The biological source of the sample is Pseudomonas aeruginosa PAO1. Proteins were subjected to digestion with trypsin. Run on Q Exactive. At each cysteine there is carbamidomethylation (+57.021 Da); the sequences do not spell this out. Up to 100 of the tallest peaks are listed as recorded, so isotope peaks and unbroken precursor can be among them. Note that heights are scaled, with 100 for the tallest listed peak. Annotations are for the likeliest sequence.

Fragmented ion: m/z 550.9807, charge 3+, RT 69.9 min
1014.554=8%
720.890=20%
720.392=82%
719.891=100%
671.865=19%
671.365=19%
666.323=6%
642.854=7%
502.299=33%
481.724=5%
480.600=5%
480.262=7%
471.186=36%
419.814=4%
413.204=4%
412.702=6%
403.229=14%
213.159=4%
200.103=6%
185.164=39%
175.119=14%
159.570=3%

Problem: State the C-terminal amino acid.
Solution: Arginine, written R.

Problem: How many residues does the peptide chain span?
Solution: Residues: 15.

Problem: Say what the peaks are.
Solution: 175.12 y1, 403.23 y3, 502.30 y4, 1014.55 y9, 642.85 y11²⁺, 671.37 y12²⁺, 719.89 y13²⁺, 480.26 y13³⁺, 213.16 b2, 185.16 a2, 480.60 y13³⁺ 13C, 671.87 y12²⁺ 13C, 720.39 y13²⁺ 13C, 720.89 y13²⁺ 13C2

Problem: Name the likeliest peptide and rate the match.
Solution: VIPGNRPSNTLVVER
Match probability: 0.99